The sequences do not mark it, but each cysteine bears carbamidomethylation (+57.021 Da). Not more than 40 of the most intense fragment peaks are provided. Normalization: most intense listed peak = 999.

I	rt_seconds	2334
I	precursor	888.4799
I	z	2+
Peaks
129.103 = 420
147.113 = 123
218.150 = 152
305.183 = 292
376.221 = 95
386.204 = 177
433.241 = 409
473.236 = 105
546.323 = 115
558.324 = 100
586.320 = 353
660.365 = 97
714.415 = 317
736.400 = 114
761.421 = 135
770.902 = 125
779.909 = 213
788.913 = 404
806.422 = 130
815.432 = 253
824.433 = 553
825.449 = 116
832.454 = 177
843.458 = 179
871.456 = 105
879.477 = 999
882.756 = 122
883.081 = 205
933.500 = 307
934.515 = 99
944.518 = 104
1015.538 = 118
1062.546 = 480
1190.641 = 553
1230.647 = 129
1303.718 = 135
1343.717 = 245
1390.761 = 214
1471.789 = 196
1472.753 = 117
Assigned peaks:
147.113 → y1 +K
218.150 → y2 +A
305.183 → y3 +S
376.221 → y4 +A
433.241 → y5 +G
546.323 → y6 +I
660.365 → y7 +N
761.421 → y8 +T
832.454 → y9 +A
933.500 → y10 +T
1062.546 → y11 +E
1190.641 → y12 +K
1303.718 → y13 +I
1390.761 → y14 +S
788.913 → y16^2+ +GE
824.433 → y17^2+ +A
386.204 → b4
473.236 → b5 +S
586.320 → b6 +I
714.415 → b7 +K
843.458 → b8 +E
1015.538 → b10 +TA
1230.647 → b12 +TN
1343.717 → b13 +I
1471.789 → b15 +GA
736.400 → b15^2+
779.909 → b16^2+ +S
815.432 → b17^2+ +A
129.103 → y1-H2O
825.449 → b8-H2O
770.902 → b16-H2O^2+
806.422 → b17-H2O^2+
558.324 → a6
879.477 → precursor-H2O^2+
First choice: KAGESIKETATNIGASAK
Confidence in the match: 0.99
PTMs: none | Formula: C74H130N22O28 | Monoisotopic mass: 1774.9425 Da | Precursor neutral mass: 1774.945 Da | Residues whose order the peaks leave open: G3-E4

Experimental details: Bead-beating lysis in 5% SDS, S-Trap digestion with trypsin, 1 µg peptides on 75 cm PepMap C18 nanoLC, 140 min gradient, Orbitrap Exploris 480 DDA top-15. Conditions of this sample: material: tempeh; extract: SDS lysate, S-Trap tryptic peptides. Protein digestion was performed with trypsin. Instrument: Orbitrap Exploris 480; fragmentation: HCD.